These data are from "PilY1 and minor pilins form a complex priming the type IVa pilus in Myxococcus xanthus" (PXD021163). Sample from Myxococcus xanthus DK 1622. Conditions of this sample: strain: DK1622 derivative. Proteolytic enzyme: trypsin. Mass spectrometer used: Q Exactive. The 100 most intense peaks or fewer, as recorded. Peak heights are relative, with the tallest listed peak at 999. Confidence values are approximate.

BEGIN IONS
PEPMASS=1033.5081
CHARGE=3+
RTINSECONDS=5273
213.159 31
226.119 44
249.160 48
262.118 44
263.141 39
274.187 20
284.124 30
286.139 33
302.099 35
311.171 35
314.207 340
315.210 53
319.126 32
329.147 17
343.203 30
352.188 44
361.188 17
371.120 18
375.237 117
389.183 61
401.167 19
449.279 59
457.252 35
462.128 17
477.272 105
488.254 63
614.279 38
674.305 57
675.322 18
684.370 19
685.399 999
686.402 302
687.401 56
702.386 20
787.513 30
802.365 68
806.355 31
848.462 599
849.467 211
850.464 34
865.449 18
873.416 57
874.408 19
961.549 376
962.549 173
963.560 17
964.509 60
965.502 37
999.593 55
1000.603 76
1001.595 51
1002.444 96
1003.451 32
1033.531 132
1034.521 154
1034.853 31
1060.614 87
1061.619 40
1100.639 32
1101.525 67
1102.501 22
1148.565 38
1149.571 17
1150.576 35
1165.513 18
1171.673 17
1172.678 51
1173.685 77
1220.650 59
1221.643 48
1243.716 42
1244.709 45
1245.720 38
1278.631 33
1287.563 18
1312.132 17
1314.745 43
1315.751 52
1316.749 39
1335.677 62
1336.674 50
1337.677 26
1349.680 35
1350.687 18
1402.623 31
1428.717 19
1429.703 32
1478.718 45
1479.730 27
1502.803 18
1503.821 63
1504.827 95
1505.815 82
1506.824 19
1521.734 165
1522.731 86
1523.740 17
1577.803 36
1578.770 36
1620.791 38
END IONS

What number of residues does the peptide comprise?
A total of 28 residues.

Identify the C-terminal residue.
R, arginine.

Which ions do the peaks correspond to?
y2 = 274.19 | y3 = 375.24 | y6 = 685.40 | y6++ = 343.20 | y7 = 848.46 | y8 = 961.55 | y9 = 1060.61 | y10 = 1220.65 | y11 = 1335.68 | y13 = 1521.73 | y14 = 1620.79 | b3 = 314.21 | b4 = 477.27 | b7 = 702.39 | b8 = 865.45 | b9 = 964.51 | b11 = 1150.58 | b12 = 1278.63 | b13 = 1349.68 | b14 = 1478.72 | b15 = 1577.80 | b7-H2O = 684.37 | a4 = 449.28 | VL internal = 213.16 | PGA internal = 226.12 | YV internal = 263.14 | VGE internal = 286.14 | GED internal = 302.10 | PNV internal = 311.17 | EQA internal = 329.15 | YPGA internal = 389.18 | VGED internal = 401.17 | GEDC(cam) internal = 462.13 | LYPN internal = 488.25 | b3 13C = 315.21 | y6 13C = 686.40 | y6 13C2 = 687.40 | y7 13C = 849.47 | y7 13C2 = 850.46 | y8 13C = 962.55 | y8 13C2 = 963.56 | y9 13C = 1061.62 | y10 13C = 1221.64 | y11 13C = 1336.67 | y11 13C2 = 1337.68 | b13 13C = 1350.69 | b14 13C = 1479.73 | y13 13C = 1522.73 | y13 13C2 = 1523.74

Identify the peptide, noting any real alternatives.
TVLYPGAYVGEQAEVGEDC(cam)VLYPNVTVR (confidence 99%)